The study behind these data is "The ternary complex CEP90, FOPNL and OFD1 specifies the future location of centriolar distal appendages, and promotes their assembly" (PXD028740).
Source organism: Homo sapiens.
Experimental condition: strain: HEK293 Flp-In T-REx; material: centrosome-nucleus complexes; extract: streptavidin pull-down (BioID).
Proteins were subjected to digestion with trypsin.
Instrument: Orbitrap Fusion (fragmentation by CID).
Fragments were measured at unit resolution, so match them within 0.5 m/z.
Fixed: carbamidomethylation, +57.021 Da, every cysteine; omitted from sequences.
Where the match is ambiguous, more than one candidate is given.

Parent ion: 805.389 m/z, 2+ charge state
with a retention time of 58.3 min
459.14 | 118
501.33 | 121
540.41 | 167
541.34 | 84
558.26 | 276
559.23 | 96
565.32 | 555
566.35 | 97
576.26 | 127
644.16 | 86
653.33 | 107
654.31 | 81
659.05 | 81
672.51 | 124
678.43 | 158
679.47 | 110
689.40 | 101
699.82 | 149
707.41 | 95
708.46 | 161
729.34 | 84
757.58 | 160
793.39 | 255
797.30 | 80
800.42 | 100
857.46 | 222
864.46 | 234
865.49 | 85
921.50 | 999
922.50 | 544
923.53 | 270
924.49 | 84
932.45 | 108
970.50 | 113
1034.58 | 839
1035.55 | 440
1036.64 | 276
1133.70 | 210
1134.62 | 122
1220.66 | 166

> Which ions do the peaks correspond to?
565.32 [y5] | 678.43 [y6 +L] | 793.39 [y7 +D] | 864.46 [y8 +A] | 921.50 [y9 +G] | 1034.58 [y10 +L] | 1133.70 [y11 +V] | 1220.66 [y12 +S] | 576.26 [b6] | 689.40 [b7 +L] | 932.45 [b10 +GAD] | 459.14 [b5-H2O] | 558.26 [b6-H2O] | 729.34 [b8-NH3] | 800.42 [b9-NH3] | 566.35 [y5 isotope] | 865.49 [y8 isotope] | 922.50 [y9 isotope] | 1035.55 [y10 isotope] | 1134.62 [y11 isotope]

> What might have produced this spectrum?
1. STNSSVLGADLPSSM(+15.99)K: 0.98

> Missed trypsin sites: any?
There are none.

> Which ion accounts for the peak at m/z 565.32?
That's y5 at m/z 565.32, in other words the last 5 residues (PSSMK), charge 1+.